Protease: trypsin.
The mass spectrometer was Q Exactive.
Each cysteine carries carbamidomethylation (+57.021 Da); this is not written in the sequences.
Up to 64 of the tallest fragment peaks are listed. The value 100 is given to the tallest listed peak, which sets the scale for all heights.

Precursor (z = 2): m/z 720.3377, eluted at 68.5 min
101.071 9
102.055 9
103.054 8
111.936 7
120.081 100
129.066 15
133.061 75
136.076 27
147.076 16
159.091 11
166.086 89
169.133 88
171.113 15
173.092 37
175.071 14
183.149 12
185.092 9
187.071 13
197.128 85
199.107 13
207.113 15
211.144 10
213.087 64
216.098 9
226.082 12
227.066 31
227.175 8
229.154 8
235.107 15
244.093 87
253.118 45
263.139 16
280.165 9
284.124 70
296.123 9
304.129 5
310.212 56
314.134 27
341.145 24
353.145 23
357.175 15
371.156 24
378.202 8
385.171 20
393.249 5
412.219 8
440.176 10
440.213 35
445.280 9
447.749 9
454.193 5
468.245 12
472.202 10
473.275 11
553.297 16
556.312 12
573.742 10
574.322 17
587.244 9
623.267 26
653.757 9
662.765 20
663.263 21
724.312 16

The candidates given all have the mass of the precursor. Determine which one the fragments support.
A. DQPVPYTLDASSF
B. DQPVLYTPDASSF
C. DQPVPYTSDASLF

B, i.e. DQPVLYTPDASSF. How many b and y ions does each candidate match? 5 for A, 8 for B and 4 for C.

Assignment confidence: very high, 99%
Fragment annotation: y1 (166.09), y2 (253.12), y6 (623.27), y7 (724.31), b2 (244.09), b3 (341.15), b4 (440.21), b5 (553.30), y2-18 (235.11), b2-18 (226.08), b2-17 (227.07), a2 (216.10), a4 (412.22), internal-PDA (284.12), internal-TPD-18 (296.12), internal-PVL (310.21), internal-TPD (314.13), internal-PDAS (371.16), internal-LYT (378.20), internal-TPDA (385.17), internal-PVLY (473.28), internal-PVLYT (574.32), imm(Q) (101.07), imm(F) (120.08), imm(Y) (136.08)